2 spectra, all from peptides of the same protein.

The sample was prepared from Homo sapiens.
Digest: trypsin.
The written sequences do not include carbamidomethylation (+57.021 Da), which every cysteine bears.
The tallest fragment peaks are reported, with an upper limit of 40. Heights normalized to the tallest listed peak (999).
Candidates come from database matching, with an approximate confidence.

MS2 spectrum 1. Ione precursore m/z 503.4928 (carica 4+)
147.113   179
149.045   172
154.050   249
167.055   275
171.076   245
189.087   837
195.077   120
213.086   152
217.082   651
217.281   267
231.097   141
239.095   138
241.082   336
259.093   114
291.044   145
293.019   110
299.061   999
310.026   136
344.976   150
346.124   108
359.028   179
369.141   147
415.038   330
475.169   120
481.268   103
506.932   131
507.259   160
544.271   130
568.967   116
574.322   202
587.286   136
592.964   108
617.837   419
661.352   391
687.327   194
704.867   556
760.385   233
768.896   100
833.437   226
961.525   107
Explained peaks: 189.087 is a2 | 217.082 is b2 | 704.867 is y13++ | 617.837 is y11++ | 661.352 is y12++ | 241.082 is int(EE-H2O) | 760.385 is y14-NH3++ | 833.437 is y7 | 574.322 is y10++ | 687.327 is y6-H2O | 147.113 is y1 | 213.086 is int(ET-H2O) | 231.097 is int(ET) | 475.169 is b4 | 259.093 is int(EE) | 346.124 is b3 | 961.525 is y8 | 481.268 is y8++ | 768.896 is y14++
ID: SEEEQSSSSVKKDETNVK (confidence 0.99)

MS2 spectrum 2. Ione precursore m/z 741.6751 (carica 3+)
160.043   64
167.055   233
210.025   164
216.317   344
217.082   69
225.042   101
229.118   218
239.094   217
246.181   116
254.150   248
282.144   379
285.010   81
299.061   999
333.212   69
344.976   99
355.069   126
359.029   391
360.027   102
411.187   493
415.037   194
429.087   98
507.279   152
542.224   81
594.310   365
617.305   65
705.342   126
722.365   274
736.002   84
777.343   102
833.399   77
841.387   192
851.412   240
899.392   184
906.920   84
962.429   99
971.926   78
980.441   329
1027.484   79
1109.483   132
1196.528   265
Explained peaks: 411.187 is b4 | 282.144 is b3 | 594.310 is y6 | 980.441 is y9 | 722.365 is y7 | 1196.528 is y11 | 254.150 is a3 | 851.412 is y8 | 229.118 is int(VE) | 841.387 is y15++ | 899.392 is b8 | 507.279 is y5 | 1109.483 is y10 | 705.342 is y7-NH3 | 246.181 is y2 | 777.343 is y14++ | 962.429 is y9-H2O | 906.920 is y16++ | 736.002 is precursor-NH3+++ | 542.224 is b5 | 1027.484 is b9 | 833.399 is y8-H2O | 217.082 is int(SE) | 333.212 is y3
ID: (pyro)-QAVEMKNDKSEEEQSSSSVK (confidence 0.99)

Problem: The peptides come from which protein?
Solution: Heterogeneous nuclear ribonucleoproteins C1/C2 (HNRNPC, P07910).

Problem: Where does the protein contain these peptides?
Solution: QAVEMKNDKSEEEQSSSSVK (224-243), SEEEQSSSSVKKDETNVK (233-250).

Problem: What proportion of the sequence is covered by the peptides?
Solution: 27 of the 306 residues, or 9%.